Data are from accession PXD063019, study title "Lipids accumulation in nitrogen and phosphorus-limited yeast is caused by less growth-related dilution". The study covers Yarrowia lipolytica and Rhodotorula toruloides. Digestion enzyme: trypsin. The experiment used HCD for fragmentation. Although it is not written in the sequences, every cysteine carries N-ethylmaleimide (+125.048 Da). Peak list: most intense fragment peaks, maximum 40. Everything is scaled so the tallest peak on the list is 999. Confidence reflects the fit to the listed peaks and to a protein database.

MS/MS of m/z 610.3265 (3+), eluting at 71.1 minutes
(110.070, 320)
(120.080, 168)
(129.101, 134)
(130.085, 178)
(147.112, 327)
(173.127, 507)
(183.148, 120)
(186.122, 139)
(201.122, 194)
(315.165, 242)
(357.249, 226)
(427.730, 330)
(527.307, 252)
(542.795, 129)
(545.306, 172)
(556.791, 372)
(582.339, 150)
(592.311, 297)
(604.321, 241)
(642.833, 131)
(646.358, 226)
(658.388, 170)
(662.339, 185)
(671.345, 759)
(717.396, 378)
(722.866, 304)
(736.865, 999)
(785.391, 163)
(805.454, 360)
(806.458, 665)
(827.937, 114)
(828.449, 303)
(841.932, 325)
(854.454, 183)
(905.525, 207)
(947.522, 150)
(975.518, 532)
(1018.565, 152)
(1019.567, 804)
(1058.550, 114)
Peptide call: RALWPFGFHATGMPIK
ID confidence: 99%
Mods: none; Molecular formula: C88H129N23O18S; Observed mass: 1827.958 Da
Labelled peaks: y1+ at 147.112, y3+ at 357.249, y5+ at 545.306, y6+ at 646.358, y7+ at 717.396, y8+ at 854.454, y8++ at 427.730, y10+ at 1058.550, b4+ at 527.307, b7+ at 828.449, b8+ at 975.518, b9++ at 556.791, b10++ at 592.311, b11++ at 642.833, b12++ at 671.345, b13++ at 736.865, b14++ at 785.391, b15++ at 841.932, y1-H2O+ at 129.101, y1-NH3+ at 130.085, y6-NH3++ at 315.165, y15-H2O++ at 827.937, b12-H2O++ at 662.339, a8+ at 947.522, prec-H2O+++ at 604.321, immonium H at 110.070, immonium F at 120.080